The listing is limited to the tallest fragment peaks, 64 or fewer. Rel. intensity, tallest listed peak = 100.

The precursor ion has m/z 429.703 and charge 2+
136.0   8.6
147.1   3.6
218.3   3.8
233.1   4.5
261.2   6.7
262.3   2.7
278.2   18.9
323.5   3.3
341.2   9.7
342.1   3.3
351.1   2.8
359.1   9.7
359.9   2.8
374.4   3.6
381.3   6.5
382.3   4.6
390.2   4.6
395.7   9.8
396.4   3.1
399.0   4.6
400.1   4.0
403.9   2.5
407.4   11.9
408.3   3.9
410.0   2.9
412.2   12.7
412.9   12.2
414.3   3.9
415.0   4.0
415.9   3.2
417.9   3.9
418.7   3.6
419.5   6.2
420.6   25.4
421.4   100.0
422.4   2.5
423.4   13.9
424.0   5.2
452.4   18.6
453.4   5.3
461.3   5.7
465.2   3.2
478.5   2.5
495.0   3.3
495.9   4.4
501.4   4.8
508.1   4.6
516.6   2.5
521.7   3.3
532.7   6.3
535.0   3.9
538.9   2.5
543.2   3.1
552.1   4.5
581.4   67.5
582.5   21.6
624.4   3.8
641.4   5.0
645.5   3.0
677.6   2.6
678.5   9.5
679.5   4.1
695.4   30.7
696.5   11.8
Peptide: YNEAYAK [0.99]
Modifications: none
Chemical formula: C39H55N9O13
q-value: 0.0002
Neutral mass: 857.391 Da
Fragment matches: y5+ at 581.4, y6+ at 695.4, precursor-H2O++ at 420.6, y5+ isotope at 582.5, b2+ at 278.2, y4+ at 452.4, b3+ at 407.4, y6+ isotope at 696.5, y6-NH3+ at 678.5, b2-NH3+ at 261.2, y3+ at 381.3, b4-NH3+ at 461.3, y4+ isotope at 453.4, b5+ at 641.4, b3-NH3+ at 390.2, y6-NH3+ isotope at 679.5, b3+ isotope at 408.3, b5-NH3+ at 624.4, y2+ at 218.3

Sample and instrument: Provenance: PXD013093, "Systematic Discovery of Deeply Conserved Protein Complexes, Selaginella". Taxon: Selaginella moellendorffii. Protease used: trypsin. Acquired on Orbitrap Fusion Lumos. Low-resolution MS/MS; allow 0.5 m/z on fragment masses.